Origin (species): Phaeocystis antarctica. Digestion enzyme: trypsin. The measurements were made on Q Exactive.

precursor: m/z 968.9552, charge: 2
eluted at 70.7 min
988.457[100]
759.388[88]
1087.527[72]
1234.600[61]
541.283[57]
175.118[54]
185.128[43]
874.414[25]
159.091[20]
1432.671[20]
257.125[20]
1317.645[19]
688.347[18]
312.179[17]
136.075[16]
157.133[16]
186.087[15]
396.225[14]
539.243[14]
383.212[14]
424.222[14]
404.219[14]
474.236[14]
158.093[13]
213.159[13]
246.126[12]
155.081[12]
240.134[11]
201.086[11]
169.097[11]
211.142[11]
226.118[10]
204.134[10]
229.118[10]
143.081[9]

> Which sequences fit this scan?
LAANADM[Oxidation]FVNDAFGTAHR (near certain, 99%)

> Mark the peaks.
175.118: y1; 312.179: y2; 383.212: y3; 541.283: y5; 688.347: y6; 759.388: y7; 874.414: y8; 988.457: y9; 1087.527: y10; 1234.600: y11; 185.128: b2; 158.093: y1-NH3; 424.222: b5-NH3; 539.243: b6-NH3; 157.133: a2; 143.081: internal AA; 186.087: internal AN; 257.125: internal AAN